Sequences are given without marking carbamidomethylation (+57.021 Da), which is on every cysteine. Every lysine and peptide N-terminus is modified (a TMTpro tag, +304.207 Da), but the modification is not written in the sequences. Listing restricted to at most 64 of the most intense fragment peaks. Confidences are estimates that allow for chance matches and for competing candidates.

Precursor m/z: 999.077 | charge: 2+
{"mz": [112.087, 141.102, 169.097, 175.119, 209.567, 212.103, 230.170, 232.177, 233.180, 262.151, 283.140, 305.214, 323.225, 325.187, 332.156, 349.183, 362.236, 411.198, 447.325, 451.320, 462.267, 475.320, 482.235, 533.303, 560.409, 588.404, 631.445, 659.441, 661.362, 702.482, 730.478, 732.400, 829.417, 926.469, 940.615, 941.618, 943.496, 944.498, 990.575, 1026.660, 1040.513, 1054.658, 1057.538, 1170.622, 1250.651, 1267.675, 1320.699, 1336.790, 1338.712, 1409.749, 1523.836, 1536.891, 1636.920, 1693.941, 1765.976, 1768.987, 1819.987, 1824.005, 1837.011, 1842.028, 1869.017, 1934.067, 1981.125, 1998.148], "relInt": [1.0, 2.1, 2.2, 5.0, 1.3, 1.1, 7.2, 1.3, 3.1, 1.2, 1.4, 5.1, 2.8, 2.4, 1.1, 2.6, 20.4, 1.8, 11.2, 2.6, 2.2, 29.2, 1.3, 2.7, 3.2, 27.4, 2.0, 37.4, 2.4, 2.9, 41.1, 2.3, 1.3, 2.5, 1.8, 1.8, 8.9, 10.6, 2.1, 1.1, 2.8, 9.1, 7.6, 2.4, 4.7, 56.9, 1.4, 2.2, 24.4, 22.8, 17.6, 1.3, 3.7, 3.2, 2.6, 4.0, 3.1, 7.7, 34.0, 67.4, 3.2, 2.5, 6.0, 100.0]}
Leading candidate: GILAAPLNPNAQALSSR
Conf.: almost certain, 99%
Lower-ranked matches: none found
Modifications: only the fixed ones
Elemental formula: C81[13C]7H150N24[15N]2O26
Calculated mass: 1996.1390 Da
Share of listed intensity explained: 56%
Annotation: 175.119 (y1); 262.151 (y2); 349.183 (y3); 462.267 (y4); 533.303 (y5); 661.362 (y6); 732.400 (y7); 943.496 (y9); 1057.538 (y10); 1170.622 (y11); 1267.675 (y12); 1338.712 (y13); 1409.749 (y14); 362.236 (b1); 475.320 (b2); 588.404 (b3); 659.441 (b4); 730.478 (b5); 940.615 (b7); 1054.658 (b8); 1336.790 (b11); 332.156 (y3-NH3); 829.417 (y8-NH3); 926.469 (y9-NH3); 1040.513 (y10-NH3); 1250.651 (y12-NH3); 1320.699 (y13-H2O); 447.325 (a2); 560.409 (a3); 631.445 (a4); 702.482 (a5); 1026.660 (a8); 141.102 (AP-CO internal); 169.097 (AP internal); 212.103 (NP internal); 283.140 (PNA internal); 325.187 (PLN internal); 411.198 (PNAQ internal); 482.235 (PNAQA internal); 112.087 (Imm-R-NH3); 305.214 (tag ion); 941.618 (b7 iso1)

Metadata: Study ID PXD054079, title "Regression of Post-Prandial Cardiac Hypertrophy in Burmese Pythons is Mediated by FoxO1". Sampled organism(s): Python bivittatus. The sample: material: heart ventricle tissue; mixed: pooled feeding timepoints (TMT multiplex). The proteins had been digested by trypsin. Analysis was carried out on Q Exactive HF-X. The peak lists were processed by MaxQuant, which moves fragments of known charge to their 1+ m/z.